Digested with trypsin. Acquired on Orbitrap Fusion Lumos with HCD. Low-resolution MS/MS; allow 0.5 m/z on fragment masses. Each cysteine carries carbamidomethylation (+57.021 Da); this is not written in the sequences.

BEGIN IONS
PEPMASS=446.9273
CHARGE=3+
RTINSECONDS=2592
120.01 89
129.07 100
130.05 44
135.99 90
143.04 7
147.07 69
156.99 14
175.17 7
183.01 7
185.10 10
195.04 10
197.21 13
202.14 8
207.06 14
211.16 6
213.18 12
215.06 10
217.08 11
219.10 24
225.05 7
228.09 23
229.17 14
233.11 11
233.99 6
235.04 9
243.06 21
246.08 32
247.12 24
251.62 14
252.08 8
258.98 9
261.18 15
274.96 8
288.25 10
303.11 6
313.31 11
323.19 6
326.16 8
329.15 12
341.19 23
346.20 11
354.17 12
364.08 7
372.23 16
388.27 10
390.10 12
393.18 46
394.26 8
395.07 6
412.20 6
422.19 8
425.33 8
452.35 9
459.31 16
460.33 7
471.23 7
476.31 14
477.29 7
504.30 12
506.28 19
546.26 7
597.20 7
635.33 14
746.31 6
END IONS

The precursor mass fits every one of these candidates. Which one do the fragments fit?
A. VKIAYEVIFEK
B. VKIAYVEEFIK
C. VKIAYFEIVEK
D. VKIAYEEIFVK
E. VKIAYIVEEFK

VKIAYEEIFVK, listed as D. Looking at matched b and y ions, we get 8 for A, 7 for B, 7 for C, 12 for D and 9 for E.

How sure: 99%
Peaks accounted for: {"immonium F": 120.01, "y1-H2O": 129.07, "immonium Y": 135.99, "y1": 147.07, "y3²⁺": 197.21, "b2-NH3": 211.16, "b2": 228.09, "y2": 246.08, "b5²⁺": 288.25, "b3-H2O": 323.19, "b3": 341.19, "y3": 393.18, "b4": 412.20, "y4": 506.28, "y5": 635.33, "y6-H2O": 746.31}